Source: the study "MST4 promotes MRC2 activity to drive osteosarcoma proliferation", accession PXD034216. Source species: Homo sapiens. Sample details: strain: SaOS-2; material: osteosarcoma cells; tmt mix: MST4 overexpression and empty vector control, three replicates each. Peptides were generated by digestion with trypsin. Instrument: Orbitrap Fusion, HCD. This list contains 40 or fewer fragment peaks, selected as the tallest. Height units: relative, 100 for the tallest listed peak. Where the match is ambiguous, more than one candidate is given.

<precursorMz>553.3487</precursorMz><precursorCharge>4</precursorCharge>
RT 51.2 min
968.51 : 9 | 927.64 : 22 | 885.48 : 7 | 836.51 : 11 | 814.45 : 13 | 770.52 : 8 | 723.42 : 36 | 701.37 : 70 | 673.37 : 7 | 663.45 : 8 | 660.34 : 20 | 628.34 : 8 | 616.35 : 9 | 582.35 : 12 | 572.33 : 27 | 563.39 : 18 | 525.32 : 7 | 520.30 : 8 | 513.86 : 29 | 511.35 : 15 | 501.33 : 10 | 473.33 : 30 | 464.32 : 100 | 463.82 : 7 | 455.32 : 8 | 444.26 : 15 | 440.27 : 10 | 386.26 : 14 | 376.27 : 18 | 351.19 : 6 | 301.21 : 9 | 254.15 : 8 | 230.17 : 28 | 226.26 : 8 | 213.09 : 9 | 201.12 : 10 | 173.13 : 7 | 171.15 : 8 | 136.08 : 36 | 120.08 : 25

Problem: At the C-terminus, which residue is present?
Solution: Lysine, symbol K.

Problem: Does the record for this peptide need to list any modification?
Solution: Yes. Reportable: a TMT 6/10/11-plex tag on the N-terminus, a TMT 6/10/11-plex tag on K12 and a TMT 6/10/11-plex tag on K14.

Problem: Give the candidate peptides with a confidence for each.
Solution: {"[TMT6plex]-DVQEIATVVVPK[TMT6plex]PK[TMT6plex]": "confident, 99%"}

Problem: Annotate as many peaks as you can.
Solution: 376.27 is y1; 473.33 is y2; 927.64 is y4; 464.32 is y4²⁺; 513.86 is y5²⁺; 563.39 is y6²⁺; 663.45 is y8²⁺; 444.26 is b2; 701.37 is b4; 814.45 is b5; 885.48 is b6; 455.32 is y2-H2O; 673.37 is a4; 173.13 is internal TV-CO; 201.12 is internal TV; 230.17 is tag ion

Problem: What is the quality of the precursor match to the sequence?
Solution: m/z (calc) = 553.3486; error = +0.1 ppm.

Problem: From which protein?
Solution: Protein LLP homolog (LLPH, Q9BRT6), residues 43 to 56.

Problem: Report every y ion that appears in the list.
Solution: y1, y2, y4, y5, y6 and y8.

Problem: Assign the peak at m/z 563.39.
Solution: The ion y6²⁺ gives the peak at m/z 563.39; it corresponds to the last 6 residues (VVPKPK), charge 2+.